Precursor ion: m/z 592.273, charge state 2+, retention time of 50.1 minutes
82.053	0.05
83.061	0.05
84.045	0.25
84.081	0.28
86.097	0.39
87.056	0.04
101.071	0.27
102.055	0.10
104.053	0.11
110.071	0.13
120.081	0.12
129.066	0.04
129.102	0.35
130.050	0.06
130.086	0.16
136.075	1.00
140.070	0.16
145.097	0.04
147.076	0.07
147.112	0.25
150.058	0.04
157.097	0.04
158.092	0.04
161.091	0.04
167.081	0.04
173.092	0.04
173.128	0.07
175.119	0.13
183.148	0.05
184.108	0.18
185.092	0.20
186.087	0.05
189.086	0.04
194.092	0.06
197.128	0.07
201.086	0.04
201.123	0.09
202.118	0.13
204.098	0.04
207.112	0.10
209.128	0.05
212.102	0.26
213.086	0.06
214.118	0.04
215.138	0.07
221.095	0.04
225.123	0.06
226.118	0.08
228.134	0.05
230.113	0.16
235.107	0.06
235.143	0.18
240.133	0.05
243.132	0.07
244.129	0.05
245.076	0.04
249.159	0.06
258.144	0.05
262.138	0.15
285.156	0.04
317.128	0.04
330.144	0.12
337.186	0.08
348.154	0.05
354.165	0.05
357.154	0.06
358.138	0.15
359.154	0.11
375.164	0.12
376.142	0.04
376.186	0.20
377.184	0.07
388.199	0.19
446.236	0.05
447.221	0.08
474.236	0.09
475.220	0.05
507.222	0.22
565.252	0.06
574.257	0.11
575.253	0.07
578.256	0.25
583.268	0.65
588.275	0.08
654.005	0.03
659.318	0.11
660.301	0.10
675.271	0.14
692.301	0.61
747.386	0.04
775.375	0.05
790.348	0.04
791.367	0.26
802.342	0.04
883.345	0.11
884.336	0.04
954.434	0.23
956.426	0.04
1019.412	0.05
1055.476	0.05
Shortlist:
1. QTYVNAMNDK (prob. 0.99)
Modifications: none
Monoisotopic mass: 1182.5339 Da
Explained intensity: 59%
Organism: Homo sapiens
Observed mass: 1182.531 Da
Stretches of unproven order: none
Peak labels: 84.045 [imm. Q-17] | 84.081 [imm. K-17] | 87.056 [imm. N] | 101.071 [a1] | 104.053 [imm. M] | 129.102 [y1-18] | 130.086 [y1-17] | 136.075 [imm. Y] | 147.112 [y1] | 158.092 [internal NA-28] | 186.087 [internal NA] | 202.118 [a2] | 212.102 [b2-18] | 213.086 [b2-17] | 214.118 [internal VN] | 230.113 [b2] | 244.129 [y2-18] | 262.138 [y2] | 285.156 [internal VNA] | 317.128 [internal NAM] | 359.154 [y3-17] | 375.164 [b3-18] | 376.186 [y3] | 474.236 [b4-18] | 475.220 [b4-17] | 507.222 [y4] | 578.256 [y5] | 583.268 [p-18^2] | 588.275 [b5-18] | 659.318 [b6-18] | 660.301 [b6-17] | 675.271 [y6-17] | 692.301 [y6] | 790.348 [b7-18] | 791.367 [y7] | 954.434 [y8] | 1019.412 [b9-18] | 1055.476 [y9]

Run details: The sample material stems from Homo sapiens. Recorded for this sample: strain: K562; treatment: none (nuclear proteome); extract: nuclear extract, FASP digest; method: label-free, UPS2 spike-in. Spectra were acquired by HCD fragmentation.